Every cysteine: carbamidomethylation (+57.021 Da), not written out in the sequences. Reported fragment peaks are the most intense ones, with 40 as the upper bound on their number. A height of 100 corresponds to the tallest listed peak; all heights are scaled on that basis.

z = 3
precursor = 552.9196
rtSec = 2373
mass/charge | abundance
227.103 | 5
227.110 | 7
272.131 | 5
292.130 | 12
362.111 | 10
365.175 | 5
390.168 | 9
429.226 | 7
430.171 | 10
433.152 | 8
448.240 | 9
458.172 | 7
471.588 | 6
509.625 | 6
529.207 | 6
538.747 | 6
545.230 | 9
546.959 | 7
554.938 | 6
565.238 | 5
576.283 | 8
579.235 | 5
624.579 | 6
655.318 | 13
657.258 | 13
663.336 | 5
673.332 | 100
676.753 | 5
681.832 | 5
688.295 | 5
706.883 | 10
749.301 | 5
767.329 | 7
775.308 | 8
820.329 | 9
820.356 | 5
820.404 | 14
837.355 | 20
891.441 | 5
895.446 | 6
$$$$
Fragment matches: 227.10 is internal-PE; 292.13 is b2; 362.11 is internal-CSN; 390.17 is internal-PEY; 429.23 is y3-H2O; 430.17 is internal-EYH; 433.15 is internal-CSNA; 565.24 is b4; 576.28 is y4; 655.32 is y5-H2O; 673.33 is y5; 749.30 is b6-NH3; 820.33 is b7-NH3; 820.40 is y6; 837.36 is b7; 891.44 is y7
Candidate sequences:
1. YQLCSNAFPEYHK (99%)
Matched intensity: 60% | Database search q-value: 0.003 | Stretches of unproven order: Y1-Q2, L3-C4, S5-N6, E10-K13

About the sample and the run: This one is from Adineta vaga. Conditions of this sample: material: whole animal soluble protein extract. Proteolytic enzyme: trypsin. Note that the instrument was timsTOF Pro.